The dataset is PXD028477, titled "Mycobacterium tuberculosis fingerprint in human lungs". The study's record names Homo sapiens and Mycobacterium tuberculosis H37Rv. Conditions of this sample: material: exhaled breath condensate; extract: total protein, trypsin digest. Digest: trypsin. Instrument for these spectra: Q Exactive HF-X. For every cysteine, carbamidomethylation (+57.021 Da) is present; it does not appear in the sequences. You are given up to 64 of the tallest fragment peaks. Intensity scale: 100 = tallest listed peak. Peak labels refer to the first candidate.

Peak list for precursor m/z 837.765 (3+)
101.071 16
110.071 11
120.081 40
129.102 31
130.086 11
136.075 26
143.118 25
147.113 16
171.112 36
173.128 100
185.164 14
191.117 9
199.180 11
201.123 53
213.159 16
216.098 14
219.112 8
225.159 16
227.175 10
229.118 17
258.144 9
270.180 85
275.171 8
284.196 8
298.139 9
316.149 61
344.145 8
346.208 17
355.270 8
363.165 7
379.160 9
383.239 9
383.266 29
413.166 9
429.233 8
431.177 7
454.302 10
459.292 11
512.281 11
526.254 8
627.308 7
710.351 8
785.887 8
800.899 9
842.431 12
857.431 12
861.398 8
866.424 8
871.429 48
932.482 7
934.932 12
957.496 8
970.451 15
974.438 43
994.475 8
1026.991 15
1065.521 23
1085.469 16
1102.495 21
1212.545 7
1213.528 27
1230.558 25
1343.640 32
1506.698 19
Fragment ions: y1 (147.113); y2 (275.171); y3 (346.208); y4 (459.292); y7 (866.424); y8 (994.475); y9 (1065.521); b2 (201.123); b3 (316.149); b4 (429.233); b17++ (1026.991); y1-H2O (129.102); y1-NH3 (130.086); y2-NH3 (258.144); y15-NH3++ (932.482); b3-H2O (298.139); b5-H2O (526.254); a2 (173.128); DLD internal (344.145); AQY internal (363.165); DLDS internal (431.177); imm. Q (101.071); imm. Y (136.075)
First choice: SLDLDSIIAEVK(hex)AQYEDIAQK, 0.35
Precursor neutral mass: 2510.273 Da